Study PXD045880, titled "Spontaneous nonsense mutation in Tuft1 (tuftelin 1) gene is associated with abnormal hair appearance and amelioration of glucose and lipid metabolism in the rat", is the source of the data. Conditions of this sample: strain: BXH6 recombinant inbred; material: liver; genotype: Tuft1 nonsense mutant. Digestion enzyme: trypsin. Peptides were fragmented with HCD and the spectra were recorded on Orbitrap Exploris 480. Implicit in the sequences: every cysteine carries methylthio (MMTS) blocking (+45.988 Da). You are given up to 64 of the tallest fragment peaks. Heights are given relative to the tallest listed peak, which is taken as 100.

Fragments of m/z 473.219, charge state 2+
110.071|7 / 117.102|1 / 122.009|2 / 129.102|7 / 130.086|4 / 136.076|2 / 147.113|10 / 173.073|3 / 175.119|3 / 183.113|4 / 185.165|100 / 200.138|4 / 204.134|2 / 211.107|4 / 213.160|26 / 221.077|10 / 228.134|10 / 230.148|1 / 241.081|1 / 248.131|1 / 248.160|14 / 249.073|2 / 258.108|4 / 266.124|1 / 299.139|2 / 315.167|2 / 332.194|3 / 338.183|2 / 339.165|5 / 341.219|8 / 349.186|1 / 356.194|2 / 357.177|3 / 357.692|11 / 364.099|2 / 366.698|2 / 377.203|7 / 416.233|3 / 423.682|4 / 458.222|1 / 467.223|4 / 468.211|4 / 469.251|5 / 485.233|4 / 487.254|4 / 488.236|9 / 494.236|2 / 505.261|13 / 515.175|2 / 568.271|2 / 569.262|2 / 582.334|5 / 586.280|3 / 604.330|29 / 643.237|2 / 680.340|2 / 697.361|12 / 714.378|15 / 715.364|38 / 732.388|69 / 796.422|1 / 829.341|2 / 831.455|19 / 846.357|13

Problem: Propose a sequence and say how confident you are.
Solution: VCDLHQGK 0.99

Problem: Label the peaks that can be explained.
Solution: 147.11 y1 | 204.13 y2 | 332.19 y3 | 469.25 y4 | 582.33 y5 | 697.36 y6 | 349.19 y6++ | 846.36 y7 | 423.68 y7++ | 249.07 b2 | 364.10 b3 | 129.10 y1-H2O | 130.09 y1-NH3 | 315.17 y3-NH3 | 680.34 y6-NH3 | 221.08 a2 | 110.07 imm. H
Likely co-fragmented peptide: LVQVQETK, charge 2, m/z 472.77; its peaks: 213.16 b2 | 248.16 y2 | 341.22 b3 | 377.20 y3 | 505.26 y4 | 604.33 y5 | 732.39 y6 | 831.46 y7